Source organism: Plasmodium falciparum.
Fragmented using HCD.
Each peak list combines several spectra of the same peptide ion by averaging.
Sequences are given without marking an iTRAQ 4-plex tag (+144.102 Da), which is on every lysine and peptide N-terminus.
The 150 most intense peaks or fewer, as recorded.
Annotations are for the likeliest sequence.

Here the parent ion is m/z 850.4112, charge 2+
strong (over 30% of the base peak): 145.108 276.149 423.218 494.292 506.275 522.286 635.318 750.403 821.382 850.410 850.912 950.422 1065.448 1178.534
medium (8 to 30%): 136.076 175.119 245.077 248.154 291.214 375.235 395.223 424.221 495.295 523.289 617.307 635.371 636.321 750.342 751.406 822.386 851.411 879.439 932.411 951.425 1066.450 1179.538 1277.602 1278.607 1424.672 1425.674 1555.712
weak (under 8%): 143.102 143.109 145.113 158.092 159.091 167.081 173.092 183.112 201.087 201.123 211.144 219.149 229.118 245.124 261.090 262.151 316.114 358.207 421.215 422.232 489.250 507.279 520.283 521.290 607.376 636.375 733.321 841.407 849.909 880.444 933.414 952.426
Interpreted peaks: y1 +R 175.12, y2 +S 262.15, y3 +L 375.24, y4 +M 506.28, y5 +E 635.32, y6 +D 750.34, y7 +A 821.38, y8 +E 950.42, y9 +D 1065.45, y10 +L 1178.53, y11 +V 1277.60, y12 +F 1424.67, b1 +M 276.15, b2 +F 423.22, b3 +V 522.29, b4 +L 635.37, b5 +D 750.40, b6 +E 879.44, y1-NH3 158.09, y2-NH3 245.12, y3-NH3 358.21, y4-NH3 489.25, y5-H2O 617.31, y6-NH3 733.32, y8-H2O 932.41, a1 248.15, a2 395.22, a3 494.29, a4 607.38, p-H2O^2+ 841.41, p^2+ 850.41, internal-EA-CO 173.09, internal-LS-H2O 183.11, internal-EA 201.09, internal-LS 201.12, internal-LD 229.12, internal-DE 245.08, internal-EM 261.09, internal-DEA 316.11, tag ion 145.11, b2 iso1 424.22, a3 iso1 495.30, y4 iso1 507.28, b3 iso1 523.29, y5 iso1 636.32, b4 iso1 636.38, b5 iso1 751.41, y7 iso1 822.39, p^2+ iso1 850.91, p^2+ iso2 851.41, b6 iso1 880.44, y8-H2O iso1 933.41, y8 iso1 951.43, y8 iso2 952.43, y9 iso1 1066.45, y10 iso1 1179.54, y11 iso1 1278.61, y12 iso1 1425.67
Suggested sequence: MFVLDEADEMLSR
Est. probability: 99%
PTMs: only the fixed ones
Theoretical neutral mass: 1698.8079 Da
Intensity explained: 92%